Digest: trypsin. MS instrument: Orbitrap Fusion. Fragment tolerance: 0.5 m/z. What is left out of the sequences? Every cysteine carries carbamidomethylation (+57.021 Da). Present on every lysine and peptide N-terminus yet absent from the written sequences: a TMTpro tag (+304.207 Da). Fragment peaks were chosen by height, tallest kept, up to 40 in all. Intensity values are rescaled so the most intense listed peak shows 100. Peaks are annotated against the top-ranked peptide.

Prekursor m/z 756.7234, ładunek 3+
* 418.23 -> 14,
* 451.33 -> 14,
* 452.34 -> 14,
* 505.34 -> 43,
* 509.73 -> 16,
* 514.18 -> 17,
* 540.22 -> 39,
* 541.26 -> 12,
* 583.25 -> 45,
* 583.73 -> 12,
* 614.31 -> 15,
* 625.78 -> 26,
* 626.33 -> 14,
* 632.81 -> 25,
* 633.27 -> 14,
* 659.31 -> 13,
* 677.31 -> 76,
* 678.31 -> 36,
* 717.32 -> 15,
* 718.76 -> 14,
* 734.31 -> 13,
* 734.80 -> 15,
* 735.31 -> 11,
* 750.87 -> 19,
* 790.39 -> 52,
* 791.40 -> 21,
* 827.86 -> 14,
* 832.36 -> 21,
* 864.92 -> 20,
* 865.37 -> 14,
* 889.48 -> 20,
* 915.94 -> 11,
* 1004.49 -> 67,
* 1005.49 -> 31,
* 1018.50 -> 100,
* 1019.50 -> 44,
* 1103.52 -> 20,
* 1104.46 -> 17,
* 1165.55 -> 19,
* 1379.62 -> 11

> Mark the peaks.
mz,ion
1018.50,b7
677.31,y5
1004.49,y8
790.39,y6
583.25,b8 2+
1019.50,b7 13C
505.34,b2
540.22,y4
678.31,y5 13C
1005.49,y8 13C
625.78,y10 2+
632.81,b9 2+
791.40,y6 13C
832.36,b5
889.48,y7
864.92,b13 2+
1103.52,y9
750.87,precursor-H2O 3+
1165.55,b8
1104.46,y9 13C
509.73,b7 2+
717.32,b4
452.34,b6 2+
418.23,b1
718.76,y12 2+
659.31,y5-H2O
541.26,y4 13C
1379.62,b10
915.94,b14 2+

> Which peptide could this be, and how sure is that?
LSPDDADFVDVLHTYTR
How sure: 0.99

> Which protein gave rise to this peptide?
Endothelial lipase (LIPG, F6QUF1), residues 208 to 224.

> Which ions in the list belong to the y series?
y4, y5, y6, y7, y8, y9, y10 and y12.